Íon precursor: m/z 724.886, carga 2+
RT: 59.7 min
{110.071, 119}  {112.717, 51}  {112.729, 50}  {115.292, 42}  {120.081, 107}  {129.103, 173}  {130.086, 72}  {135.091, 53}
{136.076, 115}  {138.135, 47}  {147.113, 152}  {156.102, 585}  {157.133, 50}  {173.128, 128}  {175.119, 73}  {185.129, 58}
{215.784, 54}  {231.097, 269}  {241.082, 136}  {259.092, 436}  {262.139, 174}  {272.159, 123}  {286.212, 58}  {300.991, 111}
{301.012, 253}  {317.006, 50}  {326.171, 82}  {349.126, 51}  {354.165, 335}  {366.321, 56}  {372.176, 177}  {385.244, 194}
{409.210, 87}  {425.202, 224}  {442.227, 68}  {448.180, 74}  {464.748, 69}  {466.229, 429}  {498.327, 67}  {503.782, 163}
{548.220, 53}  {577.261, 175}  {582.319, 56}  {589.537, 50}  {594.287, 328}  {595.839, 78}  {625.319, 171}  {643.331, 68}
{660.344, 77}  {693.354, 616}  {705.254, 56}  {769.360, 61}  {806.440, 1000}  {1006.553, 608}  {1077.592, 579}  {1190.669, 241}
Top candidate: EELAK[Lactyl]LVQGFDK (prob. 0.90)
Modifications: lactylation on K5 | Theoretical neutral mass: 1447.7559 Da | Explained intensity: 75% | Bonds covered: 10 of 11 | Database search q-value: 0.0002 | Order taken from the database: none
Ions assigned: y7 (806.44), y6 (693.35), y8 (1006.55), y9 (1077.59), b2 (259.09), y4 (466.23), b3-H2O (354.17), y5 (594.29), a2 (231.10), y10 (1190.67), b4-H2O (425.20), internal-LAK[Lactyl] (385.24), b3 (372.18), y5-NH3 (577.26), y2 (262.14), y1-H2O (129.10), b5-H2O (625.32), y8 2+ (503.78), y1 (147.11), b2-H2O (241.08), internal-AK[Lactyl] (272.16), immonium F (120.08), y3 (409.21), y10 2+ (595.84), internal-QGFD (448.18), y1-NH3 (130.09), b5 (643.33), internal-LAK[Lactyl]L (498.33), internal-LA (185.13), internal-LA-CO (157.13)

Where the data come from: This one is from Frankliniella sp. BIOUG14947-G11. Survey of lysine lactylation across the proteome of the western flower thrips, a vector of plant viruses. Whole thrips proteins were digested and lactylated peptides were enriched with an anti-lactyllysine antibody; there are no experimental groups. Sample conditions: material: whole insect; extract: anti-lactyllysine immunoaffinity enrichment. Digestion protease: trypsin. For these measurements the instrument was Q Exactive HF and fragmentation was done by HCD.